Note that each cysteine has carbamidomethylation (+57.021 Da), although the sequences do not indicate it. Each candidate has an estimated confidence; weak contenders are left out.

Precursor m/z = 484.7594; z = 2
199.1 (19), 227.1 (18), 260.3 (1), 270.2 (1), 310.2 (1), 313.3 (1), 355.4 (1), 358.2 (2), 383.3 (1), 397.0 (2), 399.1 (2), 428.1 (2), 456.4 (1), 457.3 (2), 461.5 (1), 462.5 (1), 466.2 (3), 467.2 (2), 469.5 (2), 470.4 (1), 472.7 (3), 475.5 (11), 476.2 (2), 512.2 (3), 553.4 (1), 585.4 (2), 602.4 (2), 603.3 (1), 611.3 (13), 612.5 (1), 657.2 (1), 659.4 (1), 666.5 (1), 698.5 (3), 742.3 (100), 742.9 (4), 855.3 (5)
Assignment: IIMVDSYK
Reliability: moderate, 75%
Competing matches: LIMVDSYK (very low, 20%)
Fragment assignments for the leading candidate: 199.1 = a2, 227.1 = b2, 358.2 = b3, 475.5 = prec-H2O^2, 512.2 = y4, 611.3 = y5, 612.5 = y5 iso1, 742.3 = y6, 855.3 = y7

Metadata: The origin of the sample is Bacillus subtilis subsp. subtilis str. 168. Conditions of this sample: strain: 168 trp+; material: cells; extract: trypsin digest; method: LTQ Orbitrap Elite, CID. The protease used was trypsin. Tandem mass spectra were obtained by CID. Fragments were measured at unit resolution, so match them within 0.5 m/z.